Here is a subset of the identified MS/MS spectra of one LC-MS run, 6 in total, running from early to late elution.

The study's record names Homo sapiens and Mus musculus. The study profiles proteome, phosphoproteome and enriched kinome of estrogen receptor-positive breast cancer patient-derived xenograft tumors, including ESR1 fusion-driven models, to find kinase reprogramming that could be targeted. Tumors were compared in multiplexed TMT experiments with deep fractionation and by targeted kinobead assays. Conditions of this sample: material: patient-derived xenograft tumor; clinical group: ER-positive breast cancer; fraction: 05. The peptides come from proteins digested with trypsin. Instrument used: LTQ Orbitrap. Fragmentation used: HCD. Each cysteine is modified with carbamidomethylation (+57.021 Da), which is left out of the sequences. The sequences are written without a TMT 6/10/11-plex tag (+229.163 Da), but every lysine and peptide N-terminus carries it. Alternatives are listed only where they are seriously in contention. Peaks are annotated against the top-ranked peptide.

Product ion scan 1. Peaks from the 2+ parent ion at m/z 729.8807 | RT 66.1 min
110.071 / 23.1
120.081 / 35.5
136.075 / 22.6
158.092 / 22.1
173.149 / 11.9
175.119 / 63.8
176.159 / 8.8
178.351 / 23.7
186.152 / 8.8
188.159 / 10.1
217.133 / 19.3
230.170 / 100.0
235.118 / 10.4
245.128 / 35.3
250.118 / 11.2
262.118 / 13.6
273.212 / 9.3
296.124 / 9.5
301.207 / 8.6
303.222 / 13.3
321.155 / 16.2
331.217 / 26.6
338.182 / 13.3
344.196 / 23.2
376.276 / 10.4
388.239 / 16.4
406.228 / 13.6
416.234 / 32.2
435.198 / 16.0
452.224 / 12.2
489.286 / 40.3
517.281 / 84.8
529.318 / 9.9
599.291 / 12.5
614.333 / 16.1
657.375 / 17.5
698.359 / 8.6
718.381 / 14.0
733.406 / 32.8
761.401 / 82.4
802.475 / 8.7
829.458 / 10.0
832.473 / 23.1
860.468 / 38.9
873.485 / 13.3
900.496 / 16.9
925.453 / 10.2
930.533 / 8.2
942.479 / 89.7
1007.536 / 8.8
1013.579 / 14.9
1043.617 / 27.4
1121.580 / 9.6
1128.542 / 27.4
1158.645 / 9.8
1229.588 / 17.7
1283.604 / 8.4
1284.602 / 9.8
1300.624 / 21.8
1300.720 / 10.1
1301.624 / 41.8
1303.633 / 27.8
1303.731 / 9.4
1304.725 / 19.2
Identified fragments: 175.119 [y1 +R] | 338.182 [y2 +Y] | 452.224 [y3 +N] | 599.291 [y4 +F] | 698.359 [y5 +V] | 942.479 [y7 +PF] | 1128.542 [y9 +GE] | 331.217 [b1 +T] | 388.239 [b2 +G] | 517.281 [b3 +E] | 614.333 [b4 +P] | 761.401 [b5 +F] | 860.468 [b6 +V] | 1007.536 [b7 +F] | 1121.580 [b8 +N] | 158.092 [y1-NH3] | 321.155 [y2-NH3] | 435.198 [y3-NH3] | 925.453 [y7-NH3] | 303.222 [a1] | 489.286 [a3] | 733.406 [a5] | 832.473 [a6] | 217.133 [int(PF-CO)] | 245.128 [int(PF)] | 262.118 [int(FN)] | 344.196 [int(PFV)] | 120.081 [F immonium] | 136.075 [Y immonium] | 230.170 [tag ion]
Likeliest peptide: TGEPFVFNYR (99%)
Matched intensity: 65%; Cleavages seen: 9 of 9; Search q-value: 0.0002

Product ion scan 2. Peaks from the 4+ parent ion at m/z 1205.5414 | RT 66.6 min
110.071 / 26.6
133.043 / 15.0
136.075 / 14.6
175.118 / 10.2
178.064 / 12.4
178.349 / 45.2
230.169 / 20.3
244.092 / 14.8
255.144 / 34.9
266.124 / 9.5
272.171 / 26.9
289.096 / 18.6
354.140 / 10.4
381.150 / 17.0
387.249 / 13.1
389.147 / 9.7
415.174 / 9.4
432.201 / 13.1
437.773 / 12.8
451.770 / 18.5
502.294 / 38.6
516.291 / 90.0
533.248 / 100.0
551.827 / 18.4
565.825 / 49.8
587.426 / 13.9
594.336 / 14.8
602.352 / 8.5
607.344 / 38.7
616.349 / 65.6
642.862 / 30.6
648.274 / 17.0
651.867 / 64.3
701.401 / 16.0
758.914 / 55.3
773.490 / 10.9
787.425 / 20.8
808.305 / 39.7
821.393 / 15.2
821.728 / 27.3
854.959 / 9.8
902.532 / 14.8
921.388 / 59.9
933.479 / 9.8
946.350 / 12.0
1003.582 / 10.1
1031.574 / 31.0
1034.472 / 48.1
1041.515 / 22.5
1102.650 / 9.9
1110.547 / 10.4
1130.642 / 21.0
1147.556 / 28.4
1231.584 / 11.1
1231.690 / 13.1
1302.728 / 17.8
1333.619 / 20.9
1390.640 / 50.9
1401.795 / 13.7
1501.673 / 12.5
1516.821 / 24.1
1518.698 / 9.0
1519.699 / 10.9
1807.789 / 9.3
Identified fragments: 175.118 [y1 +R] | 272.171 [y2 +P] | 432.201 [y3 +C] | 533.248 [y4 +T] | 648.274 [y5 +D] | 808.305 [y6 +C] | 921.388 [y7 +L] | 1034.472 [y8 +I] | 1147.556 [y9 +I] | 1333.619 [y11 +GE] | 1390.640 [y12 +G] | 1518.698 [y13 +Q] | 587.426 [b1 +K] | 773.490 [b3 +GE] | 387.249 [b3 2+] | 902.532 [b4 +E] | 451.770 [b4 2+] | 1031.574 [b5 +E] | 516.291 [b5 2+] | 1130.642 [b6 +V] | 565.825 [b6 2+] | 1231.690 [b7 +T] | 616.349 [b7 2+] | 1302.728 [b8 +A] | 651.867 [b8 2+] | 1401.795 [b9 +V] | 701.401 [b9 2+] | 1516.821 [b10 +D] | 758.914 [b10 2+] | 787.425 [b11 2+ +G] | 933.479 [b13 2+ +YE] | 1041.515 [b15 2+ +TD] | 1231.584 [b18 2+ +HQD] | 821.393 [b18 3+] | 255.144 [y2-NH3] | 415.174 [y3-NH3] | 1501.673 [y13-NH3] | 607.344 [b7-H2O 2+] | 642.862 [b8-H2O 2+] | 1003.582 [a5] | 1102.650 [a6] | 244.092 [int(QD)] | 266.124 [int(HQ)] | 289.096 [int(CQ)] | 354.140 [int(TDH)] | 381.150 [int(DHQ)] | 389.147 [int(CEV)] | 110.071 [H immonium] | 133.043 [C(cam) immonium] | 136.075 [Y immonium] | 230.169 [tag ion] | 821.728 [b18 3+ M+1] | 1519.699 [y13 M+1]
Likeliest peptide: KGEEEVTAVDGYETDHQDYCEVCQQGGEIILCDTCPR (99%)
Matched intensity: 88%; Cleavages seen: 25 of 36; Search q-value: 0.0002

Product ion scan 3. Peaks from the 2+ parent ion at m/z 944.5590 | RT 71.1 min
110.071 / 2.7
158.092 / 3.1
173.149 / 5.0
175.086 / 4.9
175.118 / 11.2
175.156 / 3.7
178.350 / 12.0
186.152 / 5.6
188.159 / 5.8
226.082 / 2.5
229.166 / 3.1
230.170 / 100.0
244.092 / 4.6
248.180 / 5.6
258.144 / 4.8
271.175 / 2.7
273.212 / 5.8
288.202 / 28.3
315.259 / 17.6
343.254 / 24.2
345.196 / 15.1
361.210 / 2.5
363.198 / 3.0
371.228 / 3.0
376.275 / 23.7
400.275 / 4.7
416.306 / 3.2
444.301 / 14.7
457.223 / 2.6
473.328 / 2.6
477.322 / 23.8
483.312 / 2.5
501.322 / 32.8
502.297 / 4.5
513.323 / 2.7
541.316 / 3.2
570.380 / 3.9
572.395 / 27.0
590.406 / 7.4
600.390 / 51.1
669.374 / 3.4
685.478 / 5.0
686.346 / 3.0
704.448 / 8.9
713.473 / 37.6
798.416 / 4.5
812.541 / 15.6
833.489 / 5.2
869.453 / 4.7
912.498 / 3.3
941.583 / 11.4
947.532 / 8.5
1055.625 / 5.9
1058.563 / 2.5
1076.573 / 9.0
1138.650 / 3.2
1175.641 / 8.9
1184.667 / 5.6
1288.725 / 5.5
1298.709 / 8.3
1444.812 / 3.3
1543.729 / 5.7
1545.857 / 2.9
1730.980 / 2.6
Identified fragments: 376.275 [y1 +K] | 477.322 [y2 +T] | 590.406 [y3 +I] | 704.448 [y4 +N] | 833.489 [y5 +E] | 947.532 [y6 +N] | 1076.573 [y7 +E] | 1175.641 [y8 +V] | 1288.725 [y9 +I] | 1444.812 [y11 +GV] | 1545.857 [y12 +T] | 343.254 [b1 +L] | 444.301 [b2 +T] | 501.322 [b3 +G] | 600.390 [b4 +V] | 713.473 [b5 +I] | 812.541 [b6 +V] | 941.583 [b7 +E] | 1055.625 [b8 +N] | 1184.667 [b9 +E] | 1298.709 [b10 +N] | 572.395 [y3-H2O] | 1058.563 [y7-H2O] | 483.312 [b3-H2O] | 315.259 [a1] | 416.306 [a2] | 473.328 [a3] | 685.478 [a5] | 226.082 [int(EN-H2O)] | 244.092 [int(EN)] | 258.144 [int(TGV)] | 371.228 [int(TGVI)] | 230.170 [tag ion]
Likeliest peptide: LTGVIVENENITK (99%)
Matched intensity: 74%; Cleavages seen: 12 of 12; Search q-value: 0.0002; Protein match: Biorientation of chromosomes in cell division protein 1-like 1 (BOD1L1, Q8NFC6); Residues: 1390-1402

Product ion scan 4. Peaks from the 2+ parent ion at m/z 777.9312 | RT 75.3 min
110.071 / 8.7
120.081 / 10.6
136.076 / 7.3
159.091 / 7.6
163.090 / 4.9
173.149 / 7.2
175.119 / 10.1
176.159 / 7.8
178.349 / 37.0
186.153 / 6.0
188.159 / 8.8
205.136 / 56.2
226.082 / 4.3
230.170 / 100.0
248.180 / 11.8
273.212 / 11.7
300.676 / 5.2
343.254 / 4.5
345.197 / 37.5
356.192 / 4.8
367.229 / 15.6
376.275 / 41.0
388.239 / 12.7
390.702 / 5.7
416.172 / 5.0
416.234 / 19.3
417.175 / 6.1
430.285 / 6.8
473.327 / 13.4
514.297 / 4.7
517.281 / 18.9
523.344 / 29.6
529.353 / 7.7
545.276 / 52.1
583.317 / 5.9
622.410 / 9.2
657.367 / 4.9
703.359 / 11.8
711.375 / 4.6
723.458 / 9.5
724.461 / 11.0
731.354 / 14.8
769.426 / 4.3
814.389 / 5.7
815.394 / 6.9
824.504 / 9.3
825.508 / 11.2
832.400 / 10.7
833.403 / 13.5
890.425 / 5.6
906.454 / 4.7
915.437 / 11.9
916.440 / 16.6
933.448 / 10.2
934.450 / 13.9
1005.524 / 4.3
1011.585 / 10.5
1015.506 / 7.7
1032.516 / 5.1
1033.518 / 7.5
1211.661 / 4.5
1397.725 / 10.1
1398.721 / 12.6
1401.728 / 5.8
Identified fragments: 376.275 [y1 +K] | 523.344 [y2 +F] | 622.410 [y3 +V] | 723.458 [y4 +T] | 824.504 [y5 +T] | 345.197 [b1 +D] | 416.234 [b2 +A] | 545.276 [b3 +E] | 731.354 [b4 +W] | 832.400 [b5 +T] | 933.448 [b6 +T] | 1032.516 [b7 +V] | 814.389 [b5-H2O] | 915.437 [b6-H2O] | 388.239 [a2] | 517.281 [a3] | 703.359 [a4] | 417.175 [int(EWT)] | 120.081 [F immonium] | 159.091 [W immonium] | 230.170 [tag ion]
Likeliest peptide: DAEWTTVFK (99%)
Matched intensity: 51%; Cleavages seen: 8 of 8; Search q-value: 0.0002

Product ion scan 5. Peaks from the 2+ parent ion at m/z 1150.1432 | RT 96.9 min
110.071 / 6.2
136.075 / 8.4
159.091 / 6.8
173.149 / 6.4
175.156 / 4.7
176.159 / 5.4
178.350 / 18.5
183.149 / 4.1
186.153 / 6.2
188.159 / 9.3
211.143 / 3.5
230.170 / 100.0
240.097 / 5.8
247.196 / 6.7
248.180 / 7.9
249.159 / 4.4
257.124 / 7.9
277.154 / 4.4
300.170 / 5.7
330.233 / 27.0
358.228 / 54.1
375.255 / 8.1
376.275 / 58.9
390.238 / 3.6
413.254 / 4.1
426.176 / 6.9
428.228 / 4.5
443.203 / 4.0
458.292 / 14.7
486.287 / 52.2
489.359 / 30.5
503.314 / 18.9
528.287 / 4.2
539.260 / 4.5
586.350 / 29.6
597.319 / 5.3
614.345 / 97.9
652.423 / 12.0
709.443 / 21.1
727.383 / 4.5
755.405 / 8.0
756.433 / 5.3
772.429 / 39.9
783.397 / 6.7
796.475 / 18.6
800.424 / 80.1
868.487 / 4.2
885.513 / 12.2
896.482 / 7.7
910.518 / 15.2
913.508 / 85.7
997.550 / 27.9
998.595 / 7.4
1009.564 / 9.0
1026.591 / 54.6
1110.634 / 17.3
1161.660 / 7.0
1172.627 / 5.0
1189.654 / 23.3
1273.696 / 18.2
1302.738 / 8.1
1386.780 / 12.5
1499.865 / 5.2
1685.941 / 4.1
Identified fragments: 376.275 [y1 +K] | 489.359 [y2 +L] | 652.423 [y3 +Y] | 709.443 [y4 +G] | 796.475 [y5 +S] | 910.518 [y6 +N] | 997.550 [y7 +S] | 1110.634 [y8 +L] | 1273.696 [y9 +Y] | 1386.780 [y10 +L] | 1499.865 [y11 +L] | 1685.941 [y12 +W] | 358.228 [b1 +Q] | 486.287 [b2 +Q] | 614.345 [b3 +Q] | 800.424 [b4 +W] | 913.508 [b5 +L] | 1026.591 [b6 +L] | 1189.654 [b7 +Y] | 1302.738 [b8 +L] | 597.319 [b3-NH3] | 783.397 [b4-NH3] | 896.482 [b5-NH3] | 1009.564 [b6-NH3] | 1172.627 [b7-NH3] | 330.233 [a1] | 458.292 [a2] | 586.350 [a3] | 772.429 [a4] | 885.513 [a5] | 998.595 [a6] | 1161.660 [a7] | 249.159 [int(LY-CO)] | 257.124 [int(QQ)] | 277.154 [int(LY)] | 300.170 [int(WL)] | 390.238 [int(LLY)] | 413.254 [int(WLL)] | 428.228 [int(QWL)] | 443.203 [int(QQW)] | 136.075 [Y immonium] | 159.091 [W immonium] | 230.170 [tag ion]
Likeliest peptide: QQQWLLYLSNSGYLK (99%)
Matched intensity: 87%; Cleavages seen: 14 of 14; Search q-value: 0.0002; Protein match: Nuclear pore complex protein Nup205 (NUP205, Q92621); Residues: 1509-1523

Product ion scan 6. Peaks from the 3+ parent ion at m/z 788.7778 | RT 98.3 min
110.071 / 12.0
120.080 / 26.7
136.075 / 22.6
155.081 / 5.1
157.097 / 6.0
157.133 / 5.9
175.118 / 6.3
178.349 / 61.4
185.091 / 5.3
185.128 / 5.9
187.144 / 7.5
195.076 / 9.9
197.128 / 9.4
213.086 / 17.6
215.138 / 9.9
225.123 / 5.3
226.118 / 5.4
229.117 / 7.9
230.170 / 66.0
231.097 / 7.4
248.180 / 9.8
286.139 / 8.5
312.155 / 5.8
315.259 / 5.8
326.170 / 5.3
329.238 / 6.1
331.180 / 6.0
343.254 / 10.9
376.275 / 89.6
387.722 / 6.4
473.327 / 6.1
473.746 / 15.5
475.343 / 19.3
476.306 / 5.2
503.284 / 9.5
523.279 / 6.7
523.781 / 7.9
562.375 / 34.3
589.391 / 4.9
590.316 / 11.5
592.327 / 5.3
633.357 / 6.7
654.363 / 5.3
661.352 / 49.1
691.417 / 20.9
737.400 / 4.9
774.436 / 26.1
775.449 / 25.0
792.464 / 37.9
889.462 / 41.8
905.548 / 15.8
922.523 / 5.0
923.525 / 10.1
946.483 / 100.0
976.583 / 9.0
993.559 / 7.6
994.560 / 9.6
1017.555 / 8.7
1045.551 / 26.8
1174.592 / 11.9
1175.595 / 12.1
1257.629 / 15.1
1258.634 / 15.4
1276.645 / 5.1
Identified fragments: 376.275 [y1 +K] | 475.343 [y2 +V] | 562.375 [y3 +S] | 691.417 [y4 +E] | 792.464 [y5 +T] | 905.548 [y6 +I] | 976.583 [y7 +A] | 343.254 [b1 +I] | 503.284 [b2 +C] | 590.316 [b3 +S] | 661.352 [b4 +A] | 774.436 [b5 +L] | 889.462 [b6 +D] | 946.483 [b7 +G] | 1045.551 [b8 +V] | 1174.592 [b9 +E] | 1257.629 [b10-H2O] | 315.259 [a1] | 633.357 [a4] | 1017.555 [a8] | 157.097 [int(GV)] | 157.133 [int(AL-CO)] | 185.128 [int(AL)] | 187.144 [int(TL-CO)] | 197.128 [int(TL-H2O)] | 213.086 [int(ET-H2O)] | 215.138 [int(TL)] | 229.117 [int(LD)] | 231.097 [int(ET)] | 286.139 [int(LDG)] | 230.170 [tag ion] | 1175.595 [b9 M+1] | 1258.634 [b10-H2O M+1]
Likeliest peptide: ICSALDGVETLAITESVK (90%)
Matched intensity: 69%; Cleavages seen: 16 of 17; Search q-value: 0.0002; Protein match: Phosphatidylinositol 4-phosphate 3-kinase C2 domain-containing subunit alpha (PIK3C2A, O00443); Residues: 584-601